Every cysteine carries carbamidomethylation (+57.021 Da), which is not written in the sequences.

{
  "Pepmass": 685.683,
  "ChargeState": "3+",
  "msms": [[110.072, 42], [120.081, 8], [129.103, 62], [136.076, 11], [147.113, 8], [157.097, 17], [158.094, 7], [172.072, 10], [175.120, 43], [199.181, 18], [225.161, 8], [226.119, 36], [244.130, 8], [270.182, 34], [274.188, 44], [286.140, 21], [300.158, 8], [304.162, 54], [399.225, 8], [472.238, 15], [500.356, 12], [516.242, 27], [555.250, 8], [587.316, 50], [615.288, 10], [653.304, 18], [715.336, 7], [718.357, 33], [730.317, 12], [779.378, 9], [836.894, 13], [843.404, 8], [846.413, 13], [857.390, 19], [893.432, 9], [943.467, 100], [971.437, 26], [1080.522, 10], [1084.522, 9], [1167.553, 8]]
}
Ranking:
#1 GVIIDKDFSHPQMPSEVR	secure, 99%
Formula: C90H143N25O28S | Theoretical neutral mass: 2054.0255 Da | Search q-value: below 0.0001 | Species: Neurospora crassa | Measured neutral mass: 2054.027 Da | Order not shown by the fragments: G1-V2, D7-F8, P14-E16
Peak annotations:
| m/z | ion |
|---|---|
| 943.467 | y8 |
| 129.103 | a2 |
| 587.316 | y5 |
| 274.188 | y2 |
| 175.120 | y1 |
| 110.072 | imm(H) |
| 226.119 | internal PQ |
| 270.182 | b3 |
| 718.357 | y6 |
| 157.097 | b2 |
| 472.238 | y8++ |
| 836.894 | y14++ |
| 846.413 | y7 |
| 1080.522 | y9 |
| 779.378 | y13++ |
| 893.432 | y15++ |
| 1167.553 | y10 |
| 244.130 | internal DK |
| 120.081 | imm(F) |
| 158.094 | y1-NH3 |
| 715.336 | y12++ |

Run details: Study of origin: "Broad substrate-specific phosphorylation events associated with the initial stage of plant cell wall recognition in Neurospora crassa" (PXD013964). Biological source: Neurospora crassa. Experimental condition: strain: FGSC 2489; genotype: wild type; medium: Vogel's salts, pre-grown on 2% sucrose; treatment: D-xylose; dose: 2 mM; time: 2 minute. The enzyme used for digestion was trypsin. The instrument used was Q Exactive.